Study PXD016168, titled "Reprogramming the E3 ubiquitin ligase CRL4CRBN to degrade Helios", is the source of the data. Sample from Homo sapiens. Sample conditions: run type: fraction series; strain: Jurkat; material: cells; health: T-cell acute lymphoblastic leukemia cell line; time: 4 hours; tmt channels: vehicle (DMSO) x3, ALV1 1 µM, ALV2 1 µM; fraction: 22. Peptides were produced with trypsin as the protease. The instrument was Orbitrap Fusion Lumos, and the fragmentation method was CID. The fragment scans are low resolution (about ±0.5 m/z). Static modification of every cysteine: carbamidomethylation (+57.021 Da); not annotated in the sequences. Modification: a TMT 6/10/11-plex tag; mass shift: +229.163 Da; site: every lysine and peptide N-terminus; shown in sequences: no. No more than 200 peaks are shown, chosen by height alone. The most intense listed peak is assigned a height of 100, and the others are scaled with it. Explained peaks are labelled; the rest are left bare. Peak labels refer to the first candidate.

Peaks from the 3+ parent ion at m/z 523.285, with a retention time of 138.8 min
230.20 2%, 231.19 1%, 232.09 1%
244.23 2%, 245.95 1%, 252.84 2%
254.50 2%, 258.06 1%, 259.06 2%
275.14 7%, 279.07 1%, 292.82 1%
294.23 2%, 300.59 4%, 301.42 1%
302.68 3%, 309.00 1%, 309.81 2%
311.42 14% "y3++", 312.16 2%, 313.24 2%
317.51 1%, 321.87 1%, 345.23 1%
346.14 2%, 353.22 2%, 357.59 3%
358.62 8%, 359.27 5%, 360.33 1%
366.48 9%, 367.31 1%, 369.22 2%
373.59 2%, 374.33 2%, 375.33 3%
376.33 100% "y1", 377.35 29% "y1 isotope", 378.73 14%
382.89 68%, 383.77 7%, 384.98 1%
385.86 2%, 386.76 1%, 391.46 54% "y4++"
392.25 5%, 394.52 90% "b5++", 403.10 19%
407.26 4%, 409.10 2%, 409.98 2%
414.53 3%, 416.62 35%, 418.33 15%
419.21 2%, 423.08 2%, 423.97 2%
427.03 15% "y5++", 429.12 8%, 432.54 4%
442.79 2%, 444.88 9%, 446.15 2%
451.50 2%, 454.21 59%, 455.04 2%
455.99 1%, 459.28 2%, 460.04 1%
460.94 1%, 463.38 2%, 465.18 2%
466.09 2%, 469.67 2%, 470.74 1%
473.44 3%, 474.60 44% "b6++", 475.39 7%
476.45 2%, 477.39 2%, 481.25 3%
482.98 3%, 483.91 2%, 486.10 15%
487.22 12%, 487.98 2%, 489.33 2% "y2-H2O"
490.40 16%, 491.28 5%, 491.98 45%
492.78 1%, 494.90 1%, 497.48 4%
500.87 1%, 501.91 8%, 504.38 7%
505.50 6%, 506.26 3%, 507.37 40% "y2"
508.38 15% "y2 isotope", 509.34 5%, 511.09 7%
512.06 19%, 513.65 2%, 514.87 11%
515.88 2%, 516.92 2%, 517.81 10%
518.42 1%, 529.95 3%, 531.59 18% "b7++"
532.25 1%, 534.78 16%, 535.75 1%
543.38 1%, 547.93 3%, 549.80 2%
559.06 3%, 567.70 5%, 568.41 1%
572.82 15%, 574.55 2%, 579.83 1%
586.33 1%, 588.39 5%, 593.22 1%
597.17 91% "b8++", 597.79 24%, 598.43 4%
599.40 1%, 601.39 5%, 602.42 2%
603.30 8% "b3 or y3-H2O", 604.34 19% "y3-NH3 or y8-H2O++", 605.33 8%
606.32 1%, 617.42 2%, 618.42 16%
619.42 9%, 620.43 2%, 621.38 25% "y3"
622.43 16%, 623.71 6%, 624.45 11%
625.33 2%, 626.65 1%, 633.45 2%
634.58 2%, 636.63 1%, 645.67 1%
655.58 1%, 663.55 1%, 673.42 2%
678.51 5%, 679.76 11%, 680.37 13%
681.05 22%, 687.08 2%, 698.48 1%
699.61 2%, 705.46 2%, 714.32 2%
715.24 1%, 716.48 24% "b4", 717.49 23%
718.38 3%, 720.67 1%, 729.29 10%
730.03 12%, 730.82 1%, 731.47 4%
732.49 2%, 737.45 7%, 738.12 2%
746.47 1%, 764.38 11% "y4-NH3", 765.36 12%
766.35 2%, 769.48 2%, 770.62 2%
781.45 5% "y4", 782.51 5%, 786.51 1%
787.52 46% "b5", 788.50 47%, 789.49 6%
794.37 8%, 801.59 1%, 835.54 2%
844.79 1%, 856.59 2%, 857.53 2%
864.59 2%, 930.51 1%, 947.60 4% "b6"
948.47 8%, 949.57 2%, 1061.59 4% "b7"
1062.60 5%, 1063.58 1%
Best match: LMELACNMK
Certainty: near certain
Calculated mass: 1566.8338 Da; Intensity explained: 40%; Cleavages seen: 5 of 8; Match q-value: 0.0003; Organism: Homo sapiens